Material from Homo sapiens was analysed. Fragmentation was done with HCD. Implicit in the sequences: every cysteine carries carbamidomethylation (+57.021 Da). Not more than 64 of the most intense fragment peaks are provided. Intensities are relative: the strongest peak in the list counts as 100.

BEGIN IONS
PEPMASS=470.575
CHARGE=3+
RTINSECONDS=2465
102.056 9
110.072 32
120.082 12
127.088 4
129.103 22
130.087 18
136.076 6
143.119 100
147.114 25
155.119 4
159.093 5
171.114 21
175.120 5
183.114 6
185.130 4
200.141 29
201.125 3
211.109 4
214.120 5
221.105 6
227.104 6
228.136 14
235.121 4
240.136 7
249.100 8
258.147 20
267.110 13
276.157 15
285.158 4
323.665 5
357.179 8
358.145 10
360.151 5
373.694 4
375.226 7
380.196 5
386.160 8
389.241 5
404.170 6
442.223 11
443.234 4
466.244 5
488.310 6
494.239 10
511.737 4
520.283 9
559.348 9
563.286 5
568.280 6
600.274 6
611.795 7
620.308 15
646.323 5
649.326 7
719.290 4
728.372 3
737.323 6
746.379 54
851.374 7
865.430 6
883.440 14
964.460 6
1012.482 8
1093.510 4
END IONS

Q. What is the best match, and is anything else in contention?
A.
1) AVNLEHPEMLEK | confident

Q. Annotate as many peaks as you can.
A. 102.06 (E immonium) | 110.07 (H immonium) | 129.10 (y1-H2O) | 130.09 (y1-NH3) | 143.12 (a2) | 147.11 (y1) | 171.11 (b2) | 200.14 (int. NL-CO) | 214.12 (int. VN) | 227.10 (int. PE) | 228.14 (int. NL) | 235.12 (int. HP) | 249.10 (int. EH-H2O) | 258.15 (y2-H2O) | 267.11 (int. EH) | 276.16 (y2) | 285.16 (b3) | 357.18 (int. NLE) | 358.15 (int. PEM) | 373.69 (y6 2+) | 380.20 (int. LEH) | 389.24 (y3) | 442.22 (y7 2+) | 494.24 (int. NLEH) | 520.28 (y4) | 563.29 (y9 2+) | 600.27 (int. PEMLE) | 611.80 (y10-NH3 2+) | 620.31 (y10 2+) | 649.33 (y5) | 728.37 (y6-H2O) | 746.38 (y6) | 865.43 (y7-H2O) | 883.44 (y7) | 1012.48 (y8)